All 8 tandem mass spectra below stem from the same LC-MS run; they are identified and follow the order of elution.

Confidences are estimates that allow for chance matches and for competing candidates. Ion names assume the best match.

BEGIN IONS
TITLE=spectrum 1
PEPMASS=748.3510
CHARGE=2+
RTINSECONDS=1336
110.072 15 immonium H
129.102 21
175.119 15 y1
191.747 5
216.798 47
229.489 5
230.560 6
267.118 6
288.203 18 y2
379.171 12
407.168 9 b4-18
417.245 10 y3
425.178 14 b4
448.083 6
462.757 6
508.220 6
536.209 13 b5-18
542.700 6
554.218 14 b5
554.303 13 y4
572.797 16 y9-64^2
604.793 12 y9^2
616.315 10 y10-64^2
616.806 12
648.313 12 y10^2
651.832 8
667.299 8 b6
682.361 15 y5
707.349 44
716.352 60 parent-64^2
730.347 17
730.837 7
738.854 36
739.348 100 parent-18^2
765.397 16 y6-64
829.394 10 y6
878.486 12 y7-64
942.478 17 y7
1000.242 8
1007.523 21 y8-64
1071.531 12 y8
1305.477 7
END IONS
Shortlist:
- EASHELM(ox)QHELR - near certain, 99%
Elemental formula: C61H98N20O22S; Intensity explained: 63%

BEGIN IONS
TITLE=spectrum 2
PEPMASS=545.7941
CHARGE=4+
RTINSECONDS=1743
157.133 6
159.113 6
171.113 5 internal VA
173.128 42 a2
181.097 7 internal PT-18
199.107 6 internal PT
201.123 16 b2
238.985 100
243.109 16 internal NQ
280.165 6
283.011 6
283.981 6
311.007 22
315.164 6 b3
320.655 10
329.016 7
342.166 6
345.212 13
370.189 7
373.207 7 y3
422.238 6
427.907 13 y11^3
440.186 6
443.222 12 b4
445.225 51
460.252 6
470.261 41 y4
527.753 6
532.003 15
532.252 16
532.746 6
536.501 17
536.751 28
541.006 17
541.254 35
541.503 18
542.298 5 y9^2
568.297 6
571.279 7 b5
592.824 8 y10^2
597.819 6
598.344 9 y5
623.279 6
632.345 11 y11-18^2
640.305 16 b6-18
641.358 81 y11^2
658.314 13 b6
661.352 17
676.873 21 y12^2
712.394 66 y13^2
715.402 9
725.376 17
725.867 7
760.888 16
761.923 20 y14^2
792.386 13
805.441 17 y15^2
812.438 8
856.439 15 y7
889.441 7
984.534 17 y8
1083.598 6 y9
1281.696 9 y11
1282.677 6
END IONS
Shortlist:
- TVNQQSVAAPTVKEEKPPEK - near certain, 99%
Elemental formula: C94H158N26O33; Intensity explained: 48%

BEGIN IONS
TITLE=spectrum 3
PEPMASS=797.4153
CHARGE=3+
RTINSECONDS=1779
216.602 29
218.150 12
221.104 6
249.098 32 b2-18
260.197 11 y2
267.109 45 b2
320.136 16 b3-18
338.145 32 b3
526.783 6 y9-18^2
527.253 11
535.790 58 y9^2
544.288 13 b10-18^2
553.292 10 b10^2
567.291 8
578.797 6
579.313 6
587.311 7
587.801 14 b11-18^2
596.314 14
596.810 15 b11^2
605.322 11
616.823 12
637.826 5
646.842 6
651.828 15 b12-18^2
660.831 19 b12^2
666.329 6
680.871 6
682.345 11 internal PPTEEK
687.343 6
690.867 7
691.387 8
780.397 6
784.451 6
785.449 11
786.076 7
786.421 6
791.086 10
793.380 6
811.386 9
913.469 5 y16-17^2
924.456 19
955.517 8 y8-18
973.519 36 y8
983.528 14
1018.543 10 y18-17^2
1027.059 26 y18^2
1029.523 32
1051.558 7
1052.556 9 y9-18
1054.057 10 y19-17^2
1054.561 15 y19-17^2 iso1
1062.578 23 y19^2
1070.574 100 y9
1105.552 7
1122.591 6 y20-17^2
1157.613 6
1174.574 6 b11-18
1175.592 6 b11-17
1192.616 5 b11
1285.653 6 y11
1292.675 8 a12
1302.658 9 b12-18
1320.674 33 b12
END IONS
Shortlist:
- EHAPIRSSLNSQPPTEEKEIK - very likely, 90%
Elemental formula: C102H168N30O36; Intensity explained: 67%

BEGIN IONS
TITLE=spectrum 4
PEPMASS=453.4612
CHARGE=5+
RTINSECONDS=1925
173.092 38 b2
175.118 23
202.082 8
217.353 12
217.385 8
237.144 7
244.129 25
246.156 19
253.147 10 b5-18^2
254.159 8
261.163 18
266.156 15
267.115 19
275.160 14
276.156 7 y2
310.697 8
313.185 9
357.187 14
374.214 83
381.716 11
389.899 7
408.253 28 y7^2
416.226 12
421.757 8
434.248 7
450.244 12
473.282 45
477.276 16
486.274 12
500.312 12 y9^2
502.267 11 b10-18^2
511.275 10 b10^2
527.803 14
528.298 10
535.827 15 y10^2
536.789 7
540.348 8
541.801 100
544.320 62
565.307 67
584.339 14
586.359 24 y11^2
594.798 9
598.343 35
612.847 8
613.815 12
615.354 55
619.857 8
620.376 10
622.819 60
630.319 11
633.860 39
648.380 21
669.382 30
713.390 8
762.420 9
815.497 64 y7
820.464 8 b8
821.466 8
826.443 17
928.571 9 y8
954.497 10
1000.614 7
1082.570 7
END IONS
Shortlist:
- ATPRPTPVNSATAALPSKVKEK - very likely, 90%
Elemental formula: C99H171N29O31; Intensity explained: 18%
Looks chimeric with: KQLVAREQEIAAVQAR (4+, m/z 453.26): y1 = 175.118, y2 = 246.156, y3 = 374.214, y4 = 473.282, b5 = 540.348, y5 = 544.320, y6 = 615.354

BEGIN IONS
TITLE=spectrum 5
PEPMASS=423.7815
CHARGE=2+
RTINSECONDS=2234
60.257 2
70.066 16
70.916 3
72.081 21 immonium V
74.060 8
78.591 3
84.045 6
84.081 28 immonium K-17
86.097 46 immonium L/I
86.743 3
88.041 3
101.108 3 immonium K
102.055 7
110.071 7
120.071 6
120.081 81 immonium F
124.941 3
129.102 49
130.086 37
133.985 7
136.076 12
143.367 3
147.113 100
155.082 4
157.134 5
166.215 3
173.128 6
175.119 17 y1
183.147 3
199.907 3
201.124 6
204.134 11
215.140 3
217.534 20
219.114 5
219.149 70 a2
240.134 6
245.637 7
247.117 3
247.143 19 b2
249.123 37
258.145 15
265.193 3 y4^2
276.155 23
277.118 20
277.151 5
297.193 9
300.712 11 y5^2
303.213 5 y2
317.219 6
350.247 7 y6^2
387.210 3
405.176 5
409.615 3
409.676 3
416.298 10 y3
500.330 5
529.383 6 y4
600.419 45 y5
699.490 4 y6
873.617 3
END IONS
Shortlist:
- FVALLKR - near certain, 99%
Elemental formula: C41H71N11O8; Intensity explained: 43%

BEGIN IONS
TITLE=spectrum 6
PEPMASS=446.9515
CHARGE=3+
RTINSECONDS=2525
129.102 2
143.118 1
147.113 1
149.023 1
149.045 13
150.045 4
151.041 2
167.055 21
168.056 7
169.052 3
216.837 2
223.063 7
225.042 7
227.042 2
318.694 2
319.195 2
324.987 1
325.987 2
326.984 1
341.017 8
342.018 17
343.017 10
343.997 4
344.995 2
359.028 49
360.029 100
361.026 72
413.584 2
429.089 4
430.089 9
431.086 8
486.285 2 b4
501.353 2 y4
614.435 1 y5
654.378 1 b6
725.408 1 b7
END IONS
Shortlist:
- RMVVPAALKVVR - very likely, 90%
Elemental formula: C60H111N19O13S; Intensity explained: 2%

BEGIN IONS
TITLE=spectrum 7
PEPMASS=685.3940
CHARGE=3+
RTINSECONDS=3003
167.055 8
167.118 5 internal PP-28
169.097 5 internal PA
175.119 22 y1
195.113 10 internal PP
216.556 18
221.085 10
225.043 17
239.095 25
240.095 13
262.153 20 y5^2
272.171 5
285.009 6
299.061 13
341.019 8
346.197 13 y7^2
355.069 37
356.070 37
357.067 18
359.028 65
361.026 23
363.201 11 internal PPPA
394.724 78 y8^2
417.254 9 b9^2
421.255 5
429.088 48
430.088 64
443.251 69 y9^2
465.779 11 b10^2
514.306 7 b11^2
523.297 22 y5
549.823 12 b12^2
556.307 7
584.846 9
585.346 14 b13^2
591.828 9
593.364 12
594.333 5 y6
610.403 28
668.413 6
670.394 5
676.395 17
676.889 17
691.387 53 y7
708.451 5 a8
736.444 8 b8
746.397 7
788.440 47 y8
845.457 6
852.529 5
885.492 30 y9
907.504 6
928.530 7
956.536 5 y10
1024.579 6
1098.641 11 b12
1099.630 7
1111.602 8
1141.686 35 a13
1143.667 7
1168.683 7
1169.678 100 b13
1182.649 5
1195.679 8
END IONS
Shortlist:
- AAVGPARLPPPAAPPPAPPPGR - near certain, 99%
Elemental formula: C95H152N28O23; Intensity explained: 50%

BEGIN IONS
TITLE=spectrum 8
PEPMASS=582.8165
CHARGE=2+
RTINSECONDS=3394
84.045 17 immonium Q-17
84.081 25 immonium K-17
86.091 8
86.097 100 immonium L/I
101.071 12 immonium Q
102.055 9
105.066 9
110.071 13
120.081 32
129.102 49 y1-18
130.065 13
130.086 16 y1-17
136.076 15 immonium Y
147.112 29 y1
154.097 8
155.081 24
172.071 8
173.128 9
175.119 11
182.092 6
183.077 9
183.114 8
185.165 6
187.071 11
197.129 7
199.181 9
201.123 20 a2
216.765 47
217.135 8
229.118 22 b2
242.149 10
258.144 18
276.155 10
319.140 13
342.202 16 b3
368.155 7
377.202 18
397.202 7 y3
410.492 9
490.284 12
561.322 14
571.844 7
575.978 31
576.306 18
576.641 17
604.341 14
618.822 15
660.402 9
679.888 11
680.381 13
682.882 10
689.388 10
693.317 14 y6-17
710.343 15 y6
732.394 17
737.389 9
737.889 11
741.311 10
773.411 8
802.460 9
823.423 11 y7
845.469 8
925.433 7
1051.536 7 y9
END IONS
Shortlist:
- LDLLQANSYK - near certain, 99%
Elemental formula: C52H85N13O17; Intensity explained: 39%
Looks chimeric with: QAADSERLALQALTEK (3+, m/z 581.98): y2 = 276.155, y3 = 377.202, y4 = 490.284, y5 = 561.322, y7 = 802.460

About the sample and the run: Species of origin: Mus musculus. The sample: strain: NRAS-mutated mouse melanoma cells; material: cultured melanoma cells; medium: HAM F-12 with 10% fetal bovine serum; extract: anti-ARAF immunoprecipitation, on-bead tryptic digest. Protease: trypsin. Spectra from Q Exactive HF-X, fragmentation method HCD.